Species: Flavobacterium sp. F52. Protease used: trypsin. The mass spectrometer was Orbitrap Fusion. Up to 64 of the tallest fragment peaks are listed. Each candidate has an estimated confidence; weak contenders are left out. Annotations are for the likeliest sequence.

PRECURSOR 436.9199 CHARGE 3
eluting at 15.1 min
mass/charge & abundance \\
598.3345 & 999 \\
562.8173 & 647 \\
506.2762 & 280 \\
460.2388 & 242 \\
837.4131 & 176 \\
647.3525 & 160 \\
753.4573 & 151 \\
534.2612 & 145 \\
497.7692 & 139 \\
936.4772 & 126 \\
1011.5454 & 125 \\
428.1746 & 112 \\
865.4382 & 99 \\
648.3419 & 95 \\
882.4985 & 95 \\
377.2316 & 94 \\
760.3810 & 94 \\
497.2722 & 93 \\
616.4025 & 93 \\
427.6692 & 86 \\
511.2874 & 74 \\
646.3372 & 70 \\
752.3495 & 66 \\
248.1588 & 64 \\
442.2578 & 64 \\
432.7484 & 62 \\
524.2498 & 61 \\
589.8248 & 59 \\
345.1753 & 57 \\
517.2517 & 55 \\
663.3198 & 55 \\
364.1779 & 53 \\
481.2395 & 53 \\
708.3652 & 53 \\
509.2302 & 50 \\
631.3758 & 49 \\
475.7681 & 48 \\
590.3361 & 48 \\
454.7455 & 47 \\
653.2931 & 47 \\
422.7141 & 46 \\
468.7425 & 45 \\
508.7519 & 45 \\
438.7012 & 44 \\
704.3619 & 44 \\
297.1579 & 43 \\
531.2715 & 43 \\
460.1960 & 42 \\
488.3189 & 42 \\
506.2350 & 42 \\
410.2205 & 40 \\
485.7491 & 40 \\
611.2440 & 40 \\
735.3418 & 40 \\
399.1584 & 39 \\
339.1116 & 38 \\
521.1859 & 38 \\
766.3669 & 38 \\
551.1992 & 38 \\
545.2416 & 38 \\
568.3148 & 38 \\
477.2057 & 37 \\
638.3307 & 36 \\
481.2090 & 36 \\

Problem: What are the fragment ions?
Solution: 616.4025 = y5, 753.4573 = y6, 377.2316 = y6^2+, 882.4985 = y7, 1011.5454 = y8, 506.2762 = y8^2+, 562.8173 = y9^2+, 598.3345 = y10^2+, 432.7484 = y7-H2O^2+, 497.2722 = y8-H2O^2+, 497.7692 = y8-NH3^2+, 589.8248 = y10-NH3^2+, 509.2302 = internal-IEEH

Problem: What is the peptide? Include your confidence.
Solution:
1) IAIEEHKEVIK - near certain

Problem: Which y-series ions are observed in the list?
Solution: y5, y6, y7, y8, y9 and y10.

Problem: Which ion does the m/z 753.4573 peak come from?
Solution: The signal at m/z 753.4573 is annotated y6: the last 6 residues (HKEVIK), charge 1+.

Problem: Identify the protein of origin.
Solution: Zn-ribbon protein (NU08_4224, A0A444VSX8, Flavobacterium anhuiense), residues 73 to 83; the same sequence is also encoded elsewhere (other genes: 1).